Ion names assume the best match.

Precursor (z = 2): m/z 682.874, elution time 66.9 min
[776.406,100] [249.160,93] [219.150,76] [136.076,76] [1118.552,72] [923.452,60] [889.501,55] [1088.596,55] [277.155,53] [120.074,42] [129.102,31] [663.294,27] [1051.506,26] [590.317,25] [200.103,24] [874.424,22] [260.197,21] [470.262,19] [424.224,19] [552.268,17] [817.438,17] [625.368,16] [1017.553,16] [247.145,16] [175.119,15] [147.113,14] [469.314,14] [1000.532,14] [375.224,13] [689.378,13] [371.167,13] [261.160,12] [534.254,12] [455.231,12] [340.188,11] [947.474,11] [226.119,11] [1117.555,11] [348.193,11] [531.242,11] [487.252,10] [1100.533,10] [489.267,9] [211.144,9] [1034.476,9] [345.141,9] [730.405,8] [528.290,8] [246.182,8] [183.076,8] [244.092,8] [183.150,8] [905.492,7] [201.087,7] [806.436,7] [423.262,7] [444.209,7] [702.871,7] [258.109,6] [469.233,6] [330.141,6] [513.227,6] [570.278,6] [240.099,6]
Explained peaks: 129.102 y1-H2O | 136.076 immonium Y | 147.113 y1 | 200.103 internal-AQ | 244.092 internal-NE | 246.182 y2 | 249.160 a2 | 277.155 b2 | 345.141 internal-TNE | 348.193 b3 | 375.224 y3 | 444.209 internal-VTNE | 489.267 y4 | 590.317 y5 | 689.378 y6 | 776.406 y7 | 889.501 y8 | 1000.532 y9-NH3 | 1017.553 y9 | 1088.596 y10
Candidates: {"YLAQISVTNEVK": "99%"}
Elemental formula: C61H101N15O20 | Backbone bonds with an ion: 10 of 11 | Precursor neutral mass: 1363.733 Da
Another precursor seems to contribute: GGAEQFLEETER/2 at m/z 683.32, with 175.119 y1 | 534.254 y4 | 663.294 y5 | 923.452 y7 | 1051.506 y8

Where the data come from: Experimental condition: organism: Cuerna striata; material: spermatostyles (pooled from several males); extract: SDS-PAGE gel slice, in-gel tryptic digest; fraction: gel slice 2. Proteolysis: trypsin. MS used: Orbitrap Fusion Lumos.